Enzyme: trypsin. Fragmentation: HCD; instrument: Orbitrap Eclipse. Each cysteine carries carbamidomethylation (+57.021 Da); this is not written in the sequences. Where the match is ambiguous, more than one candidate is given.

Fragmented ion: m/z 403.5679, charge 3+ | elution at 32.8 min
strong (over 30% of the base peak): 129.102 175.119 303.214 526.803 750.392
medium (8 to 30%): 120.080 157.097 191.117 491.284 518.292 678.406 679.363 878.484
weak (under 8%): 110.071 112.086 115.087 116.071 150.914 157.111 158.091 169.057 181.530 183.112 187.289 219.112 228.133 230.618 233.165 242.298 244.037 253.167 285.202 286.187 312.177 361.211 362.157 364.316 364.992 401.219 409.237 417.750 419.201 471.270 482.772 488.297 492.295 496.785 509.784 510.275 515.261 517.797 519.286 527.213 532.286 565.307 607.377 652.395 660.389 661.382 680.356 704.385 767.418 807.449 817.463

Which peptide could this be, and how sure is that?
GVAFIRFDKR [99%]

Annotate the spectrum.
112.086: imm(R-17), 120.080: imm(F), 129.102: a2, 157.097: b2, 158.091: y1-17, 175.119: y1, 191.117: int(AF-28), 219.112: int(AF), 228.133: b3, 285.202: y2-18, 286.187: y2-17, 303.214: y2, 361.211: y5^2, 409.237: y6-17^2, 417.750: y6^2, 419.201: int(RFD), 482.772: y7-17^2, 488.297: int(AFIR), 491.284: y7^2, 517.797: b9^2, 518.292: y8-17^2, 526.803: y8^2, 532.286: int(IRFD), 565.307: y4, 704.385: y5-17, 817.463: y6-17

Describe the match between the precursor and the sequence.
The calculated m/z is 403.5681, so the error is -0.6 ppm.

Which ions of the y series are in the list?
y1, y2, y4, y5, y6, y7 and y8.

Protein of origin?
ELAV-like protein 1 (ELAVL1, Q15717), residues 148 to 157.